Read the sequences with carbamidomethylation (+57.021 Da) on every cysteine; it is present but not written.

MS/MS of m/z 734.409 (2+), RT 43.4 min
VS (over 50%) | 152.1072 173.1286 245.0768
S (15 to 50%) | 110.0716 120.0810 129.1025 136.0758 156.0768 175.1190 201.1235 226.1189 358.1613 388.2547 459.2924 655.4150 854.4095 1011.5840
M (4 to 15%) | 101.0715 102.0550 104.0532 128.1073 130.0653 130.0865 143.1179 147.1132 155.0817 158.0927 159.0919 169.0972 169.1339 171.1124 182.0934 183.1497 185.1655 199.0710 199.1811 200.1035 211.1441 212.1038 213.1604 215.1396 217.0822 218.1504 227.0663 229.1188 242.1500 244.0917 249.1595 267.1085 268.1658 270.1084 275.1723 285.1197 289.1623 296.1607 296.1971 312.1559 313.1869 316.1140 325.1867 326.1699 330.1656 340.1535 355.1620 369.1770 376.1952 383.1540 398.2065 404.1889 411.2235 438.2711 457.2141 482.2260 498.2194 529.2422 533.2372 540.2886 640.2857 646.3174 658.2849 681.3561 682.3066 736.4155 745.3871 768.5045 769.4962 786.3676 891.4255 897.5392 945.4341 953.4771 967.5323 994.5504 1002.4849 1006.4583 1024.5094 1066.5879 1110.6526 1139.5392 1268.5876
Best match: EDLVNEIK(cr)AGIAK
Chance of being right: 99%
Modifications: crotonylation on K8; Formula: C65H110N16O22; Calculated mass: 1466.7981 Da; Intensity explained: 32%; Backbone bonds with an ion: 10 of 12; Protein match: ATP-dependent 6-phosphofructokinase isozyme 1 (pfkA, P0A797); Organism: Escherichia coli; Measured neutral mass: 1466.803 Da
Assigned peaks:
245.0768: b2
1011.5840: y9
201.1235: y2-17
129.1025: y1-18
358.1613: b3
388.2547: y4
655.4150: y6
459.2924: y5
147.1132: y1
227.0663: b2-18
768.5045: y7
218.1504: y2
325.1867: int. K(cr)AG
897.5392: y8
340.1535: b3-18
102.0550: a1
330.1656: a3
242.1500: int. AGI
1110.6526: y10
217.0822: a2
682.3066: b6-18
130.0865: y1-17
994.5504: y9-17
438.2711: int. IK(cr)AG
313.1869: int. AGIA

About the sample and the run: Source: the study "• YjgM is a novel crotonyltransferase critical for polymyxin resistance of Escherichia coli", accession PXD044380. Sample: Escherichia coli. The study asks whether lysine crotonylation occurs in Escherichia coli and how the crotonyltransferase YjgM affects polymyxin resistance through crotonylation of PmrA. Crotonylated peptides were enriched from whole-cell protein digests and analysed by LC-MS/MS. Only one wild-type run is deposited here. Experimental condition: material: whole-cell protein; genotype: wild type; extract: crotonyl-lysine peptide enrichment. enzyme=trypsin. Mass spectrometer: Q Exactive. Fragmentation method: HCD.